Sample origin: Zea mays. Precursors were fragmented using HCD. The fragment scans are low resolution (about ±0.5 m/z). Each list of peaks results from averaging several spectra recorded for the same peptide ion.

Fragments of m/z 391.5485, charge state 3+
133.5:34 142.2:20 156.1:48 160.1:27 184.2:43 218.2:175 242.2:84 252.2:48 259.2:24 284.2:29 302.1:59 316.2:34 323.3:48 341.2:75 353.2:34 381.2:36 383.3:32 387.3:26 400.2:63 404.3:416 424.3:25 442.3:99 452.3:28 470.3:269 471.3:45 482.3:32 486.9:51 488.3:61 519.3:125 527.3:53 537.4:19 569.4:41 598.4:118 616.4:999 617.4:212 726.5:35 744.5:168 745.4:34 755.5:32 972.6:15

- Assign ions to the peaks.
  218.2 y(2) | 404.3 y(3) | 519.3 y(4) | 616.4 y(5) | 744.5 y(6) | 972.6 y(8) | 486.9 y(8)++ | 316.2 b(3) | 387.3 y(3)-NH3 | 598.4 y(5)-H2O | 726.5 y(6)-H2O | 527.3 y(9)-H2O++ | 617.4 y(5) 13C | 745.4 y(6) 13C

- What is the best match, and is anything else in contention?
  #1 TVDLKPDWAK 99%

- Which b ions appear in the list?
  b3.